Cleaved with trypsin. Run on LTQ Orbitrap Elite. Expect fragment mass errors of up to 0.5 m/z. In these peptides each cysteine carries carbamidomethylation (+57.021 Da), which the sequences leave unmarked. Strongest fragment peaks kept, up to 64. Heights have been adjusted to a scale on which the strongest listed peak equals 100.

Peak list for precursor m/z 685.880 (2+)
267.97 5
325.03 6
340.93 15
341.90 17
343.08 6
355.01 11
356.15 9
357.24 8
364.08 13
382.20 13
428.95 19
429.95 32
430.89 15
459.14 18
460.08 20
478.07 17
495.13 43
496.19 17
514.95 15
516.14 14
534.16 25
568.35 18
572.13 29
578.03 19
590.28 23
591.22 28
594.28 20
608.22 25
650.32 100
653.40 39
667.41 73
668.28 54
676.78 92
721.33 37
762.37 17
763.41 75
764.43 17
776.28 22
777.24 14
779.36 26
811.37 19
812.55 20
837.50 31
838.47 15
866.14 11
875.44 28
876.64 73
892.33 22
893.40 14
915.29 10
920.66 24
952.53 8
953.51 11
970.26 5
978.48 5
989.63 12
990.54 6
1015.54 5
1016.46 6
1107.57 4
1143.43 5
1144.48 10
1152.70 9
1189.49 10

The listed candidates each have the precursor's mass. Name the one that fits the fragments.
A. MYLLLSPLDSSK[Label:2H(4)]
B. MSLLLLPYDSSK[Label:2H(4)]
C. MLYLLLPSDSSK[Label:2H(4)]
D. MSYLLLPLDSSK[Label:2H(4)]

D
Count of matched b and y ions: 3 for A, 2 for B, 1 for C and 10 for D.

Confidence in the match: confident
Fragment assignments: 325.03 is y3; 364.08 is b3-H2O; 382.20 is b3 or y7++; 495.13 is b4; 496.19 is b4 isotope; 590.28 is b5-H2O; 608.22 is b5; 650.32 is y6; 676.78 is p-H2O++; 721.33 is b6; 763.41 is y7; 764.43 is y7 isotope; 876.64 is y8; 989.63 is y9; 990.54 is y9 isotope; 1152.70 is y10